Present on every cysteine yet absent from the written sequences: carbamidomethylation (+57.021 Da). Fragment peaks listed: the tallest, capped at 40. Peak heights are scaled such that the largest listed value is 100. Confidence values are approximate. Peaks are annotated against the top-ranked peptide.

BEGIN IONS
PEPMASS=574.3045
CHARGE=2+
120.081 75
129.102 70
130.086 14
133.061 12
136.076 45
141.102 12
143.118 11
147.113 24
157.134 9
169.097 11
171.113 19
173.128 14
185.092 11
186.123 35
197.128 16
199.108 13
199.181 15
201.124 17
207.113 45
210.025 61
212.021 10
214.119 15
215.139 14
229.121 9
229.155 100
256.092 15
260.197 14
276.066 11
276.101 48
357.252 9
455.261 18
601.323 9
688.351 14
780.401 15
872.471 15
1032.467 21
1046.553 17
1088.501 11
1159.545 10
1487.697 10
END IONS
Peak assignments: 229.155 [y2], 357.252 [y3], 1046.553 [y9], 199.108 [b2], 171.113 [a2], 136.076 [imm. Y]
Proposed peptide: TPSNDLYKPL
Probability correct: 0.65
Lower-ranked matches: none in contention

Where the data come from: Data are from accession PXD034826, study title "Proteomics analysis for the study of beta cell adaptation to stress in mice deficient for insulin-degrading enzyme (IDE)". The sample was sourced from Mus musculus. Islets (~100 per mouse) lysed in RIPA, ethanol-precipitated, reduced/alkylated (TCEP/CAA), trypsin digested; nanoLC on 50 cm C18 column, 180 min gradient, Q Exactive Plus, top-10 data-dependent HCD, triplicate injections. Sample details: strain: NOD; material: pancreatic islets. The protein sample was treated with trypsin for digestion. Fragment m/z values are singly charged equivalents where a charge could be assigned, and as recorded otherwise.